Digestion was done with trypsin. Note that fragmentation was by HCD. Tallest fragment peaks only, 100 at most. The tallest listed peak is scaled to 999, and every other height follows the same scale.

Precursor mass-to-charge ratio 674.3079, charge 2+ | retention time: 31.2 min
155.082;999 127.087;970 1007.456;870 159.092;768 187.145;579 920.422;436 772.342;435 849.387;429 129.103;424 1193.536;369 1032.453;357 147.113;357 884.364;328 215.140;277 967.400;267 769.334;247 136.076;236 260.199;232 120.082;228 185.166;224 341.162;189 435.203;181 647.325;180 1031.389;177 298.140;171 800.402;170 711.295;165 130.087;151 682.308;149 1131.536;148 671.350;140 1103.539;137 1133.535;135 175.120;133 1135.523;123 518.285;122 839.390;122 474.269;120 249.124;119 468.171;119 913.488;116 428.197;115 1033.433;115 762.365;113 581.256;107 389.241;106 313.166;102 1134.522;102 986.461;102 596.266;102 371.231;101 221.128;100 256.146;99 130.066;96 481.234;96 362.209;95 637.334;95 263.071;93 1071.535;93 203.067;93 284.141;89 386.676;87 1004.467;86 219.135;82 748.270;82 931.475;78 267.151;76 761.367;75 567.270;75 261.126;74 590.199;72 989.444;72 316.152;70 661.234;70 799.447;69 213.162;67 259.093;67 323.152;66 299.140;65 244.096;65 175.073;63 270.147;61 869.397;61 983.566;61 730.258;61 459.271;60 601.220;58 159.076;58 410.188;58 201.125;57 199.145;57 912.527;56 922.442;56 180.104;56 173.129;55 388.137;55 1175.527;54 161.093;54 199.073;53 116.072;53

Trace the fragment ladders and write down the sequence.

The precursor is at m/z 674.3079, its charge is 2+, and its neutral mass is 1346.601 Da.

The y ladder begins at 19.018 (water plus a proton) and is read from the C-terminus:
y1 147.113: +128.095 = K
y2 260.199: +113.086 = L/I
y3 389.241: +129.042 = E
y4 518.285: +129.044 = E
y5 647.325: +129.040 = E
y7 849.387: +202.062 = maybe A + M, or C + V, or D + S; order not shown
y8 920.422: +71.035 = A
y9 1007.456: +87.034 = S
y10 1193.536: +186.080 = W
Subtract the last y ion from the whole peptide (MH+): 154.07 = maybe G + P; order not shown

b series, read from the N-terminus, starting from a proton (1.007):
b2 155.082: +154.075 = maybe G + P; order not shown
b3 341.162: +186.080 = W
b4 428.197: +87.035 = S

That gives [gap 154.075]WSA[gap 202.062]EEELK; these steps do not settle the rest. L is written for L/I.

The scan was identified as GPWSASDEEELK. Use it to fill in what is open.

GP accounts for the 154.075 gap (calc. 154.074).
SD accounts for the 202.062 gap (calc. 202.059).
Its calculated mass is 1346.599 Da, and the precursor gives 1346.601.

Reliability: 0.99
Fragment ions:
127.09 a2
129.10 y1-H2O
130.09 y1-NH3
147.11 y1
155.08 b2
159.08 int(SA)
159.09 Imm-W
175.07 int(SD-CO)
203.07 int(SD)
256.15 int(PW-CO)
259.09 int(EE)
260.20 y2
284.14 int(PW)
313.17 a3
323.15 b3-H2O
341.16 b3
371.23 y3-H2O
388.14 int(EEE)
389.24 y3
410.19 b4-H2O
428.20 b4
518.29 y4
647.33 y5
849.39 y7
920.42 y8
989.44 y9-H2O
1007.46 y9
1175.53 y10-H2O
1193.54 y10
Likely co-fragmented peptide: TIFFKDDGNYK (2+, m/z 674.33): b2 215.14, b3 362.21, y5 596.27, y6 711.30, y7 839.39, y8 986.46, y9 1133.54